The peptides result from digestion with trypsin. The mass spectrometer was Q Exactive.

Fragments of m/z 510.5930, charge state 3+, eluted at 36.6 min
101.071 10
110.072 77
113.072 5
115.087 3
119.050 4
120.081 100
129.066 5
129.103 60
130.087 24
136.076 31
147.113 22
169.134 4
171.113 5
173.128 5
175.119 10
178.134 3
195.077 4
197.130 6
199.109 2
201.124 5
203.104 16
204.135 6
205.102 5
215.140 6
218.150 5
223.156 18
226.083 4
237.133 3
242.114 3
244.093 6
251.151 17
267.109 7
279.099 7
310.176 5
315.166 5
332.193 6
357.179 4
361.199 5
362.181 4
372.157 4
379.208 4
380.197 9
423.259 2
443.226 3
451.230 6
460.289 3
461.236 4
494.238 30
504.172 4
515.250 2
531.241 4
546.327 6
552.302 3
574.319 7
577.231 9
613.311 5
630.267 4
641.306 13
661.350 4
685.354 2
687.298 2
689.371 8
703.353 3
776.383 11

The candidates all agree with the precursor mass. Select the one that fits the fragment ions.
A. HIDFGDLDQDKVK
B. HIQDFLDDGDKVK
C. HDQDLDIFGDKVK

Answer B: HIQDFLDDGDKVK.

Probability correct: 99%
Marked peaks: 147.113: y1, 546.327: y5, 661.350: y6, 776.383: y7, 251.151: b2, 379.208: b3, 494.238: b4, 641.306: b5, 129.103: y1-H2O, 130.087: y1-NH3, 361.199: b3-H2O, 362.181: b3-NH3, 223.156: a2, 613.311: a5, 244.093: QD internal, 357.179: IQD internal, 101.071: imm(Q), 110.072: imm(H), 120.081: imm(F)